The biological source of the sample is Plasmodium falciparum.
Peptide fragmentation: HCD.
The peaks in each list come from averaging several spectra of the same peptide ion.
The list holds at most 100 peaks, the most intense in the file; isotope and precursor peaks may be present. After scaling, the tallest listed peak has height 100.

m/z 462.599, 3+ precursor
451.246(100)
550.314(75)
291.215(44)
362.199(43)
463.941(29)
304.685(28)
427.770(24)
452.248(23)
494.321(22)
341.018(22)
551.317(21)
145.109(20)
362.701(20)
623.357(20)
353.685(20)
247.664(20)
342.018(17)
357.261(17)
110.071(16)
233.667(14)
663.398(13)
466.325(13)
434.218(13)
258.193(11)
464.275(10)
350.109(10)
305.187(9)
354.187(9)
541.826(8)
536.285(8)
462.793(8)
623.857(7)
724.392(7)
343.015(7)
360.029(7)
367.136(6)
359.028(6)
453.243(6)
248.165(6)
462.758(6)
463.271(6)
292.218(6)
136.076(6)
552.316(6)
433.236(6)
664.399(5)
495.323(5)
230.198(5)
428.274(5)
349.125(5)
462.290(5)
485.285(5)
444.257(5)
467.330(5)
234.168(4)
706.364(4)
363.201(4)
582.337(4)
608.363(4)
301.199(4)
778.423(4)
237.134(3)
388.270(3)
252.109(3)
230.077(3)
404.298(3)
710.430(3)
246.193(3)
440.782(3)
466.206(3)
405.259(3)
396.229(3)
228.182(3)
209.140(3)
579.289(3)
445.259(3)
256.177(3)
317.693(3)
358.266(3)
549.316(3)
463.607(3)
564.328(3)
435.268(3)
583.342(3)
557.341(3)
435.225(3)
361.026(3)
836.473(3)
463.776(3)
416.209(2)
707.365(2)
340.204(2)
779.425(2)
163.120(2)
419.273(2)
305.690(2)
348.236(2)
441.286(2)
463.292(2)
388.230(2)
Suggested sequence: (itraq4)-IVHNDIVC(cam)K(itraq4)
Match probability: 0.99
PTMs: an iTRAQ 4-plex tag on the N-terminus, carbamidomethylation on C8 and an iTRAQ 4-plex tag on K9
Molecular formula: C55[13C]6H104N16[15N]2O16S
Monoisotopic mass: 1384.7740 Da
From protein: 4-hydroxy-3-methylbut-2-enyl diphosphate reductase, apicoplast (LytB, Q8I295)
Taxon: Plasmodium falciparum
Order not shown by the fragments: none
Peak assignments: 110.07: imm. H, 145.11: intact tag, 209.14: VH-CO internal, 230.08: ND internal, 230.20: a1, 237.13: VH internal, 247.66: b3(2+), 248.17: b3(2+) 13C, 252.11: HN internal, 258.19: b1, 291.22: y1, 292.22: y1 13C, 304.69: b4(2+), 305.19: b4(2+) 13C, 305.69: b4(2+) 13C2, 353.69: b5-NH3(2+), 354.19: b5-NH3(2+) 13C, 357.26: b2, 358.27: b2 13C, 362.20: b5(2+), 362.70: b5(2+) 13C, 363.20: b5(2+) 13C2, 367.14: HND internal, 433.24: y2-H2O, 434.22: y2-NH3, 435.23: y2-NH3 13C, 451.25: y2, 452.25: y2 13C, 466.21: VHND internal, 466.33: a3, 467.33: a3 13C, 494.32: b3, 495.32: b3 13C, 550.31: y3, 551.32: y3 13C, 552.32: y3 13C2, 608.36: b4, 663.40: y4, 664.40: y4 13C, 706.36: b5-NH3, 707.37: b5-NH3 13C, 778.42: y5, 779.43: y5 13C, 836.47: b6